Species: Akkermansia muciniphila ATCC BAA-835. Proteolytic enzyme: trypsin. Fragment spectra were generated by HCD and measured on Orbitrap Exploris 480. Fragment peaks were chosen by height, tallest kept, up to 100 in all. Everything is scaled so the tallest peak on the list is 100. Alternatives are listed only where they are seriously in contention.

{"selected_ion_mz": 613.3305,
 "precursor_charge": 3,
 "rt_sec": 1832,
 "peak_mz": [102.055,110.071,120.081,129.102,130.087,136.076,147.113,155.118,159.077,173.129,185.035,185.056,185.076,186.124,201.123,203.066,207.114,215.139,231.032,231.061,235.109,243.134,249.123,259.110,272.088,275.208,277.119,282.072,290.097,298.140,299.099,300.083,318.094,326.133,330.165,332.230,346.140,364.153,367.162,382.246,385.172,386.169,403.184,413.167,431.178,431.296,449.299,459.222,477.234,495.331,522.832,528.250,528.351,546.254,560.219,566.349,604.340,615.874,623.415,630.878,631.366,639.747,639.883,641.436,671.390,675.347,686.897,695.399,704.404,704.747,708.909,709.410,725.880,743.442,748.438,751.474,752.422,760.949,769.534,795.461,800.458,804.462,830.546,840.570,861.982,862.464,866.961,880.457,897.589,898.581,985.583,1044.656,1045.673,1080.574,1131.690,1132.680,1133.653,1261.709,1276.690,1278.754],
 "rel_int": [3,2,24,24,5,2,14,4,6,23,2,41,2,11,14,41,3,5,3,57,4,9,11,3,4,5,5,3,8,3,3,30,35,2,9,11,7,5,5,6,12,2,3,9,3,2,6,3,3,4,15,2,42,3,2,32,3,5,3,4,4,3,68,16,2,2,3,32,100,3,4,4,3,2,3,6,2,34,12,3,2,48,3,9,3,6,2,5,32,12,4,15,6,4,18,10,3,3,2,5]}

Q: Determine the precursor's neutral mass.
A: A neutral mass of 1836.970 Da follows from (m/z − 1.00728) × 3.

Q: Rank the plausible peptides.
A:
1) DDSLEFSFGAKLPVGKK (confidence 99%)

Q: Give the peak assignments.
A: imm E at 102.06; imm F at 120.08; y(1)-H2O at 129.10; y(1)-NH3 at 130.09; y(1) at 147.11; SL-CO internal at 173.13; GK internal at 186.12; SL internal at 201.12; a(2) at 203.07; FS-CO internal at 207.11; LE-CO internal at 215.14; b(2) at 231.06; FS internal at 235.11; LE internal at 243.13; EF-CO internal at 249.12; EF-H2O internal at 259.11; y(2) at 275.21; EF internal at 277.12; a(3) at 290.10; b(3)-H2O at 300.08; b(3) at 318.09; SLE internal at 330.17; y(3) at 332.23; EFS-H2O internal at 346.14; EFS internal at 364.15; PVGK internal at 382.25; a(4) at 403.18; b(4)-H2O at 413.17; b(4) at 431.18; y(4) at 431.30; y(9)++ at 449.30; SLEF internal at 477.23; y(10)++ at 522.83; y(5) at 528.35; b(5) at 560.22; y(11)++ at 566.35; y(12)-H2O++ at 630.88; y(12)-NH3++ at 631.37; y(12)++ at 639.88; y(6) at 641.44; y(13)-H2O++ at 695.40; y(13)++ at 704.40; y(14)++ at 760.95; y(7) at 769.53; y(15)-H2O++ at 795.46; y(15)++ at 804.46; y(8) at 840.57; y(16)++ at 861.98; y(9) at 897.59; y(10) at 1044.66; y(11) at 1131.69; y(12) at 1278.75

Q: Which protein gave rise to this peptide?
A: Beta-hexosaminidase Amuc_2136 (Amuc_2136, B2UPR7), residues 666 to 682.

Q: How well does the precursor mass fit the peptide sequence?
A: The theoretical m/z is 613.3280, which gives an error of +4.1 ppm.

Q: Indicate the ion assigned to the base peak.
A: Assignment for m/z 704.404: y(13)++, i.e. the last 13 residues (EFSFGAKLPVGKK), charge 2+.

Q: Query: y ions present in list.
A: y1, y2, y3, y4, y5, y6, y7, y8, y9, y10, y11, y12, y13, y14, y15 and y16.